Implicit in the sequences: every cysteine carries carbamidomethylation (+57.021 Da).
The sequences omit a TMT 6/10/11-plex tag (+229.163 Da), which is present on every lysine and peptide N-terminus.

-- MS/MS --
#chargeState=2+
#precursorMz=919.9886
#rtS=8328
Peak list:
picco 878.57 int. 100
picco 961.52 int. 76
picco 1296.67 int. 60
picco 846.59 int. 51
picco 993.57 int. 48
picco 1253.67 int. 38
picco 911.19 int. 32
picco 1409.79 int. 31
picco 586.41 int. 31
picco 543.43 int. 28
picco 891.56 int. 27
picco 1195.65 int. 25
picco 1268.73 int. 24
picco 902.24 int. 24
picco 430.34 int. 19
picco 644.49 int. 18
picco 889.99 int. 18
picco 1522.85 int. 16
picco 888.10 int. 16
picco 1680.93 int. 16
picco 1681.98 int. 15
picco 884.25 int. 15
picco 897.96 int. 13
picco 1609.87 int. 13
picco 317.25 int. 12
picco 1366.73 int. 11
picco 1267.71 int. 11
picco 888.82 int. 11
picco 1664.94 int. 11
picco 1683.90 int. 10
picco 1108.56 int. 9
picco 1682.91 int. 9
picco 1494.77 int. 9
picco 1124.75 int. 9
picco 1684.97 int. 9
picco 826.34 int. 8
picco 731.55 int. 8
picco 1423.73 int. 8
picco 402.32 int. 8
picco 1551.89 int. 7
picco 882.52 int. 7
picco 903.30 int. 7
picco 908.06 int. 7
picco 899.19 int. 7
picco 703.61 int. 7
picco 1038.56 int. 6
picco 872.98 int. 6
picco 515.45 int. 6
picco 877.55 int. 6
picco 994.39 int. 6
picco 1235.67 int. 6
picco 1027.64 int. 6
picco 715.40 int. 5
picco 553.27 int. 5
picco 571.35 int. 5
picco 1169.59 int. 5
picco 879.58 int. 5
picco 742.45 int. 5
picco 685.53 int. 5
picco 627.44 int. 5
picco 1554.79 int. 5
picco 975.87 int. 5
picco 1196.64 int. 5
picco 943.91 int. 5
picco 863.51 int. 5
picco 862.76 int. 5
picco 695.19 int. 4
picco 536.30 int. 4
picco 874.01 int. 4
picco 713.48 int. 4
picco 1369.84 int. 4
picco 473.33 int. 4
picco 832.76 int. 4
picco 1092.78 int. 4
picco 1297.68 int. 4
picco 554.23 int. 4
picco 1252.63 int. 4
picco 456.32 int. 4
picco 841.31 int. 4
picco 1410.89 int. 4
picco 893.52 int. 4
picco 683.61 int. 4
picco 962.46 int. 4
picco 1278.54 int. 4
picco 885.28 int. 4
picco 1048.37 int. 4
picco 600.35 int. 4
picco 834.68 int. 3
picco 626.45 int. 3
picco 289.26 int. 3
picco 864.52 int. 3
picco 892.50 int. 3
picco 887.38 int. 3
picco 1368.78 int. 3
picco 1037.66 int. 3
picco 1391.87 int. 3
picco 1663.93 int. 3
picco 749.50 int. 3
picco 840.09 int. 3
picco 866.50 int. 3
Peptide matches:
- SLLTSDDYELGAGIR (0.99)
Mods: only the fixed ones
Elemental formula: C77[13C]4H132N19[15N]O28
Theoretical neutral mass: 1837.9624 Da
Error: +0.1 ppm
Intensity explained: 63%
Source protein: Trinucleotide repeat-containing gene 18 protein (TNRC18, O15417)
Location: 1559-1573
Taxon: Homo sapiens
Residues the ladder does not order: none
Fragment assignments:
a1 289.26
b1 317.25
a2 402.32
b2 430.34
y5-NH3 456.32
y5 473.33
a3 515.45
b3 543.43
y6 586.41
b4-H2O 626.45
b4 644.49
a5 703.61
b5-H2O 713.48
y7 715.40
b5 731.55
b6 846.59
y8 878.57
y8+i 879.58
parent-H2O^2 911.19
b7 961.52
b7+i 962.46
y9 993.57
y9+i 994.39
y10 1108.56
b8 1124.75
y11 1195.65
y11+i 1196.64
b9-H2O 1235.67
b9 1253.67
y12 1296.67
y12+i 1297.68
b10 1366.73
y13 1409.79
y13+i 1410.89
b11 1423.73
b12 1494.77
y14 1522.85
b13 1551.89
b14 1664.94

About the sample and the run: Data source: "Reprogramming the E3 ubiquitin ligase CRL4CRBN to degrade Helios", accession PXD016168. The sample under study is from Homo sapiens. Sample conditions: run type: fraction series; strain: Jurkat; material: cells; health: T-cell acute lymphoblastic leukemia cell line; time: 4 hours; tmt channels: vehicle (DMSO) x3, ALV1 1 µM, ALV2 1 µM; fraction: 14. The peptides result from digestion with trypsin. Recorded with CID fragmentation (instrument: Orbitrap Fusion Lumos). Expect fragment mass errors of up to 0.5 m/z.